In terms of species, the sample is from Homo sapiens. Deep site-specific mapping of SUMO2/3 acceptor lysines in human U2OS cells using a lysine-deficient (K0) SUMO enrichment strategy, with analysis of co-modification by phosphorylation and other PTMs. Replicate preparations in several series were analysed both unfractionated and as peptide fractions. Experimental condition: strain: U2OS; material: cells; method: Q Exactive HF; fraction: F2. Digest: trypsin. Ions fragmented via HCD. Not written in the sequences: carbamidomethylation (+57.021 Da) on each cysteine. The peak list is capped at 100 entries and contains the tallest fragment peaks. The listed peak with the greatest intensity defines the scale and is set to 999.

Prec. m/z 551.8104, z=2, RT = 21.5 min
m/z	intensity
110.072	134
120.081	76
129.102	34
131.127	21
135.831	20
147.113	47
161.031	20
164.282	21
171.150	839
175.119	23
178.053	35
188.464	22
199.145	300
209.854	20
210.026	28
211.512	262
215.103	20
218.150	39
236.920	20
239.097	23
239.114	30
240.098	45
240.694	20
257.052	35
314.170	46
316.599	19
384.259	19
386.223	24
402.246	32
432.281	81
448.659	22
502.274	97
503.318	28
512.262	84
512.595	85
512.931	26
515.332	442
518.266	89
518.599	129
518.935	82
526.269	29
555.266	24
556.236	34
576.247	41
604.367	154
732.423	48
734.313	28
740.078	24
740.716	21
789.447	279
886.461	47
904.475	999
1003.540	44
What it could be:
1. VVN[Deamidated]GQTATIAK (0.99)
Chemical formula: C47H83N13O17 | Calculated mass: 1101.6030 Da | Mass error: +3.0 ppm | Intensity explained: 60% | Bonds covered: 9 of 10 | Protein's organism: Homo sapiens | Neutral mass: 1101.606 Da
Peaks accounted for: 129.102 is y1-H2O | 147.113 is y1 | 171.150 is a2 | 199.145 is b2 | 215.103 is internal-VN[Deamidated] | 218.150 is y2 | 314.170 is b3 | 386.223 is y8-H2O 2+ | 432.281 is y4 | 502.274 is y10 2+ | 503.318 is y5 | 604.367 is y6 | 732.423 is y7 | 789.447 is y8 | 886.461 is y9-H2O | 904.475 is y9 | 1003.540 is y10